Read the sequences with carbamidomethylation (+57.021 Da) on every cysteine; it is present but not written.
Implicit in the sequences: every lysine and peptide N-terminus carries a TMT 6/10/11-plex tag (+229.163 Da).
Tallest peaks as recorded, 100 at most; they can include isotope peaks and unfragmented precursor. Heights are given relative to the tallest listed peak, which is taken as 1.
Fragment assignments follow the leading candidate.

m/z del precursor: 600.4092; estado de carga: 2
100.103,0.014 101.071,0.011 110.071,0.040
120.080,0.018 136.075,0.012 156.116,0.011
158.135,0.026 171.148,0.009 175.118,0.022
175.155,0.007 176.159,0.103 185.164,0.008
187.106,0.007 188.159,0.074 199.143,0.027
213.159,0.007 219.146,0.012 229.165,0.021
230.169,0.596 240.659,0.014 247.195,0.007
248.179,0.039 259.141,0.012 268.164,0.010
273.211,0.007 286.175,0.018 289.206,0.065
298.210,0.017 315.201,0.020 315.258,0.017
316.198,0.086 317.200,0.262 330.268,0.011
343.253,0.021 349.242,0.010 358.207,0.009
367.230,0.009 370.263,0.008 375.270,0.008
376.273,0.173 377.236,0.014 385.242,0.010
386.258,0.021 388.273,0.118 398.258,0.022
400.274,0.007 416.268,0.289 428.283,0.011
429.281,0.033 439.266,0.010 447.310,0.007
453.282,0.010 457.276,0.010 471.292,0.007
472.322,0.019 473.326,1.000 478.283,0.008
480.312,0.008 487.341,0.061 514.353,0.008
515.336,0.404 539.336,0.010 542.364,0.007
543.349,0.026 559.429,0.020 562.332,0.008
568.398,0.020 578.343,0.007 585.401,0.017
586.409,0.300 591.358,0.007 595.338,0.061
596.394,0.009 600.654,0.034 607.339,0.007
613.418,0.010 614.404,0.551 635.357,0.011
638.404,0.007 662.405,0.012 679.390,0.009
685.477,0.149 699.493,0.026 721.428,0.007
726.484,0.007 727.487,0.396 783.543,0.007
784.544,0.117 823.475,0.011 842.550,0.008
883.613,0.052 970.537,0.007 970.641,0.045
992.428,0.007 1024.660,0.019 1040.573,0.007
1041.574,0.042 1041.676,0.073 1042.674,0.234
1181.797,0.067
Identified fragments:
376.273  y1 +K
473.326  y2 +P
586.409  y3 +L
685.477  y4 +V
784.544  y5 +V
883.613  y6 +V
317.200  b1 +S
416.268  b2 +V
515.336  b3 +V
614.404  b4 +V
727.487  b5 +L
568.398  y3-H2O
398.258  b2-H2O
596.394  b4-H2O
289.206  a1
388.273  a2
487.341  a3
699.493  a5
171.148  internal-VV-CO
185.164  internal-VL-CO
199.143  internal-VV
213.159  internal-VL
298.210  internal-VVV
230.169  cleaved tag
Match: SVVVLPK
How sure: 0.99
Mods: only the fixed ones
Precursor mass error: -1.4 ppm
Matched intensity: 74%
Neutral mass: 1198.804 Da
Residues the ladder does not order: none

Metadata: Taxonomy: Nematostella vectensis. Sample details: material: decellularized mesoglea (extracellular matrix). Proteolysis: trypsin. Which instrument? Q Exactive.